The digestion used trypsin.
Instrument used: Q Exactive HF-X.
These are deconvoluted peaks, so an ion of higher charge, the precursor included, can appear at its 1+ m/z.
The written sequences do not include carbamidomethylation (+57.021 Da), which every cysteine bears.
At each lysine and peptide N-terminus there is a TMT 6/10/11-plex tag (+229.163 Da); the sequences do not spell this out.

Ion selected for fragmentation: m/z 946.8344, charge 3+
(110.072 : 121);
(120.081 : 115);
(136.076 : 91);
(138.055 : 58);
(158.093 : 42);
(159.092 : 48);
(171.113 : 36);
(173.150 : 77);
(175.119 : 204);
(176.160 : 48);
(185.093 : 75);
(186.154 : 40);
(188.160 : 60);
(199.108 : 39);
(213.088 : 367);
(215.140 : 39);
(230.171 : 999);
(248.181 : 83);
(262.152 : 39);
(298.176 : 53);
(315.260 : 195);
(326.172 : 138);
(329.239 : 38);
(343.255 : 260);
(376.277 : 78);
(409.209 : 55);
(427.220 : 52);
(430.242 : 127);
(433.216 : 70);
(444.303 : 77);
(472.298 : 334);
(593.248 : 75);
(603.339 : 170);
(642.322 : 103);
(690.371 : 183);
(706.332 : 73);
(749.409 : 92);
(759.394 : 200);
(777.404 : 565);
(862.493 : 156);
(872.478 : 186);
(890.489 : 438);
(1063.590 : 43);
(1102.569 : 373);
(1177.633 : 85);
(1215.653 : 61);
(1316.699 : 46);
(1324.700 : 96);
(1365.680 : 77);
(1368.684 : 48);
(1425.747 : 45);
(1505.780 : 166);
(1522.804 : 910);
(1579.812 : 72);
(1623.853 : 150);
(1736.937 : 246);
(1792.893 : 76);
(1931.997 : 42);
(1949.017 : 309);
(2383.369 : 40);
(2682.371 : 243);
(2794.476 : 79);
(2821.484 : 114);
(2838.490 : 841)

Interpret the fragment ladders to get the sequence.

A precursor at m/z 946.8344 with charge 3+ means a neutral mass of 2837.481 Da.

The y-ion series, read from the C-terminus, with a start of 19.018 (water plus a proton):
y1 175.119: +156.101 = R
y2 262.152: +87.033 = S
y4 433.216: +171.064 = a gap that could be G + N
y5 593.248: +160.032 = C(+57.02)
y6 706.332: +113.084 = L/I
y7 1063.590: +357.258 = K(+229.16)
y8 1177.633: +114.043 = N
y9 1324.700: +147.067 = F
y10 1425.747: +101.047 = T
y11 1522.804: +97.057 = P
y12 1623.853: +101.049 = T
y13 1736.937: +113.084 = L/I
y15 1949.017: +212.080 = a gap that could be D + P
From: last y ion; to: whole peptide (MH+); difference: 889.47 = an unresolved gap

Take a proton (1.007) as the start and read the b series from the N-terminus:
b1 343.255: +342.248 = L/I with the terminal +229.16
b2 472.298: +129.043 = E
b3 603.339: +131.041 = M
b4 690.371: +87.032 = S
b5 777.404: +87.033 = S
b6 890.489: +113.085 = L/I
b8 1102.569: +212.080 = a gap that could be D + P
b9 1215.653: +113.084 = L/I
b10 1316.699: +101.046 = T

These singly charged ions give only part of the sequence: LEMSSL[gap 212.080]LTPTFNKLC[gap 171.064]SR. I and L are not distinguished.

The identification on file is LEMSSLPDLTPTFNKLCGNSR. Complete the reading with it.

212.080 Da is PD, whose residues add up to 212.080.
171.064 Da is GN, whose residues add up to 171.064.
Total: 2837.482 Da calculated, 2837.481 Da from the precursor.

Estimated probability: 99%
Fragment assignments: cleaved tag 230.171 | y11 1522.804 | parent 2838.490 | b5 777.404 | b6 890.489 | b8 1102.569 | internal PD 213.088 | b2 472.298 | y15 1949.017 | b1 343.255 | y13 1736.937 | y1 175.119 | b5-H2O 759.394 | a1 315.260 | b6-H2O 872.478 | b4 690.371 | b3 603.339 | y11-NH3 1505.780 | a6 862.493 | y12 1623.853 | internal LPD 326.172 | F immonium 120.081 | y9 1324.700 | a5 749.409 | y8 1177.633 | a2 444.303 | y5 593.248 | internal PD-CO 185.093 | y6 706.332 | y4 433.216 | b9 1215.653 | internal SLP 298.176 | internal PDLT 427.220 | b10 1316.699 | y10 1425.747 | y7 1063.590 | y15-NH3 1931.997 | y1-NH3 158.093 | y2 262.152 | internal LT 215.140 | internal TP 199.108 | internal TP-CO 171.113